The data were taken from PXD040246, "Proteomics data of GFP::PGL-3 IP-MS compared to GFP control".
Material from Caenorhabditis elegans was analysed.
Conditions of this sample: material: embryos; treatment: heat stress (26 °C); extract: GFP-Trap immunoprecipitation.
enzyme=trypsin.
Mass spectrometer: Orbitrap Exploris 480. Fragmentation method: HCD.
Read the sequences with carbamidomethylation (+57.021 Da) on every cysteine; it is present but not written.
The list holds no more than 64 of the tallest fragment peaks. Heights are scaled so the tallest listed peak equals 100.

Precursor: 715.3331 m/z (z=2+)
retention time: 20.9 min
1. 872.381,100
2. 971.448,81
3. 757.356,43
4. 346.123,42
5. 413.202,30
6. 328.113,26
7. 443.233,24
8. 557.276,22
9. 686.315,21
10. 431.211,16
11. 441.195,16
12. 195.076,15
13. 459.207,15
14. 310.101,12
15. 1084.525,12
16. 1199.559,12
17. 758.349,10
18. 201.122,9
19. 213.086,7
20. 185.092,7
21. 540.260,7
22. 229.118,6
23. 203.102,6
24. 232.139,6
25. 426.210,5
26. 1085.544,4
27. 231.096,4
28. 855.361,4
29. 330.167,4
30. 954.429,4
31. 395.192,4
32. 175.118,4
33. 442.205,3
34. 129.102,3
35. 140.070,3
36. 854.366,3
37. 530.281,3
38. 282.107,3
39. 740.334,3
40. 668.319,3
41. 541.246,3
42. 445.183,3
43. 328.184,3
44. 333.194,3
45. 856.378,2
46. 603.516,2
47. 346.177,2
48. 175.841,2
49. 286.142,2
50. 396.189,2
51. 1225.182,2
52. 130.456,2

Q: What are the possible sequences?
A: ETDIVDAENPNGR, near certain, 99%

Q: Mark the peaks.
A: 175.118 is y1 +R; 232.139 is y2 +G; 443.233 is y4 +PN; 557.276 is y5 +N; 686.315 is y6 +E; 757.356 is y7 +A; 872.381 is y8 +D; 971.448 is y9 +V; 1084.525 is y10 +I; 1199.559 is y11 +D; 231.096 is b2 +ET; 346.123 is b3 +D; 459.207 is b4 +I; 426.210 is y4-NH3; 740.334 is y7-NH3; 854.366 is y8-H2O; 954.429 is y9-NH3; 213.086 is b2-H2O; 328.113 is b3-H2O; 441.195 is b4-H2O; 540.260 is b5-H2O; 855.361 is b8-H2O; 203.102 is a2; 431.211 is a4; 201.122 is internal-DI-CO; 229.118 is internal-DI; 328.184 is internal-DIV; 330.167 is internal-TDI

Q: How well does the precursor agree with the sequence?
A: From the calculated m/z, 715.3313, an error of +2.5 ppm follows.

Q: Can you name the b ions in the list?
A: b2, b3 and b4.

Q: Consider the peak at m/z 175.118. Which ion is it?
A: Identity of m/z 175.118: y1 - the last residue (R), charge 1+.

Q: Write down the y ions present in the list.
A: y1, y2, y4, y5, y6, y7, y8, y9, y10 and y11.